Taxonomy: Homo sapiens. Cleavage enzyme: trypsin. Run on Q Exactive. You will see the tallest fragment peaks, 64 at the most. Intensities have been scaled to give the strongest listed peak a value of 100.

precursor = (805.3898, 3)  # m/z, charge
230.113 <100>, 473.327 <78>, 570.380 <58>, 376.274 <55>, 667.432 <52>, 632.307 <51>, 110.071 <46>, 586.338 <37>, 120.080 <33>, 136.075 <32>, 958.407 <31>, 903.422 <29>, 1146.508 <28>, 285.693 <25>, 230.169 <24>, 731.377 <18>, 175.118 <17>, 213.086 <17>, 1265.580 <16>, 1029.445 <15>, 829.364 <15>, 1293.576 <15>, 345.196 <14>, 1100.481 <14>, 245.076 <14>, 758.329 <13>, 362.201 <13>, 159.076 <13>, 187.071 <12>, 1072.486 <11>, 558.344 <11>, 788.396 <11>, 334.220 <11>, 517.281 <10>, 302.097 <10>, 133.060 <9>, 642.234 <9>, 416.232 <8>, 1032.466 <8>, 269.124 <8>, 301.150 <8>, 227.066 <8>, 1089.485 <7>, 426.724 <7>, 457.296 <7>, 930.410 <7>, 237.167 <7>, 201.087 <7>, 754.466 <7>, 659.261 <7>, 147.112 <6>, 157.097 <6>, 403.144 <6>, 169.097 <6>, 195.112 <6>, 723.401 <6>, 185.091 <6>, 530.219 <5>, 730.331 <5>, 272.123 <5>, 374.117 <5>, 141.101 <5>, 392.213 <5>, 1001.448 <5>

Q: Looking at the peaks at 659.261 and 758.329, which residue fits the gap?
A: gap=99.068; residue=valine (V); residue mass=99.068

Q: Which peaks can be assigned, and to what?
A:
* 227.07 = b2-18
* 230.11 = ATG internal
* 230.17 = tag ion
* 237.17 = y2(2+)
* 245.08 = b2
* 272.12 = AEA internal
* 285.69 = y3(2+)
* 301.15 = AATG internal
* 302.10 = GED internal
* 334.22 = y4(2+)
* 374.12 = b3
* 376.27 = y1
* 403.14 = TGED internal
* 473.33 = y2
* 530.22 = b4
* 570.38 = y3
* 642.23 = b5-17
* 659.26 = b5
* 667.43 = y4
* 730.33 = a6
* 754.47 = y5
* 758.33 = b6
* 829.36 = b7
* 930.41 = a8
* 958.41 = b8
* 1001.45 = a9
* 1029.45 = b9
* 1072.49 = a10
* 1100.48 = b10

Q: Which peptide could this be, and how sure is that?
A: (+42.01)-SDEREVAEAATGEDASSPPPK(+229.16), firm

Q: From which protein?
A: Synaptic vesicle membrane protein VAT-1 homolog (VAT1, Q99536), residues 2 to 22.

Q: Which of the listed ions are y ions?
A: y1, y2, y3, y4 and y5.

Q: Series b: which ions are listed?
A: b2, b3, b4, b5, b6, b7, b8, b9 and b10.